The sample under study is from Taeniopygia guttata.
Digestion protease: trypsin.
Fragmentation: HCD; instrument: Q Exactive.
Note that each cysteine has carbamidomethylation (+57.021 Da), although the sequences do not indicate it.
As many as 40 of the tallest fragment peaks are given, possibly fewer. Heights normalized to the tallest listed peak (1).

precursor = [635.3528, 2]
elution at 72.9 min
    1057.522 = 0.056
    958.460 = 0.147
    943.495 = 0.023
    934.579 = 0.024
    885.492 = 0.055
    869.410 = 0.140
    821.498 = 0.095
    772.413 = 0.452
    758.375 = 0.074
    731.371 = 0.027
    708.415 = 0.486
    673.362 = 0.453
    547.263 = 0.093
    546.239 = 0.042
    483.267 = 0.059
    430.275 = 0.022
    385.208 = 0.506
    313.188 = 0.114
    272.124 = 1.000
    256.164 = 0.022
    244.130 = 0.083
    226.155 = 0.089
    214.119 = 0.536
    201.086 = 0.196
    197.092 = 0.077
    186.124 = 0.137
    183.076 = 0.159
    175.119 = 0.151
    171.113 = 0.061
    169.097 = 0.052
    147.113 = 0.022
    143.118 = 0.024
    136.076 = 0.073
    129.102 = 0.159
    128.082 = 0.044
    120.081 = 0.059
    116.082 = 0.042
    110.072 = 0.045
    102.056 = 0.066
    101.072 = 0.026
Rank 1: (ac)-SAALLPKPQM(ox)R
Chance of being right: 99%
Formula: C55H96N16O16S
Mass error: -0.0 ppm
Bonds covered: 6 of 10
Neutral mass: 1268.691 Da
Order not fixed by the main ion series: S1-A2, P6-K7, P8-M10
Peaks accounted for: y1 = 175.119 | y4 = 547.263 | y6 = 772.413 | y7 = 885.492 | b2 = 201.086 | b3 = 272.124 | b4 = 385.208 | y4-CH4SO = 483.267 | y6-CH4SO = 708.415 | y7-CH4SO = 821.498 | y8-CH4SO = 934.579 | b2-H2O = 183.076 | a1 = 102.056 | a3 = 244.130 | PK internal = 226.155 | AAL internal = 256.164 | Imm-Q = 101.072